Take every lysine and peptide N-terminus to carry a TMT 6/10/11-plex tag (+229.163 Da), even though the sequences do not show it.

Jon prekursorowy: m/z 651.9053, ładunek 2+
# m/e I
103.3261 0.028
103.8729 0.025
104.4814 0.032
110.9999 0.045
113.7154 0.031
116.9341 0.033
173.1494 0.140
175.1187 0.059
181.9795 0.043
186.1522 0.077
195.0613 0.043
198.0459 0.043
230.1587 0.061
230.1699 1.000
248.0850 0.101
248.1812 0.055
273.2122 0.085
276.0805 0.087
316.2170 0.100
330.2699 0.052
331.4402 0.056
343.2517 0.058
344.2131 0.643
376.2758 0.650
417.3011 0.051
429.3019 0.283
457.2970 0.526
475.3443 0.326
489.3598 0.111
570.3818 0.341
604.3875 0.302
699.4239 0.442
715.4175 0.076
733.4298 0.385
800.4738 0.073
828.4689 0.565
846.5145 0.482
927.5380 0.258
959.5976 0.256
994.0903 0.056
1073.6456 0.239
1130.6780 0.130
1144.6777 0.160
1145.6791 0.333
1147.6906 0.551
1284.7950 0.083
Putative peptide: NILEEVK
Certainty: firm
Modified residues: only the fixed ones
Elemental formula: C53[13C]8H105N11[15N]2O17
Precursor error: -0.0 ppm
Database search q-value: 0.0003
Taxon: Canis lupus
Order not shown by the fragments: none
Interpreted peaks: 230.17 = cleaved tag; 316.22 = a1; 344.21 = b1; 376.28 = y1; 429.30 = a2; 457.30 = b2; 475.34 = y2; 570.38 = b3; 604.39 = y3; 699.42 = b4; 715.42 = y4-H2O; 733.43 = y4; 800.47 = a5; 828.47 = b5; 846.51 = y5; 927.54 = b6; 959.60 = y6

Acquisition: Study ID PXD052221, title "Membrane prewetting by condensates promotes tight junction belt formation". In terms of species, the sample is from Canis lupus familiaris. Sample conditions: strain: MDCK-II. Protease: trypsin. The experiment used Orbitrap Fusion Lumos as its mass spectrometer.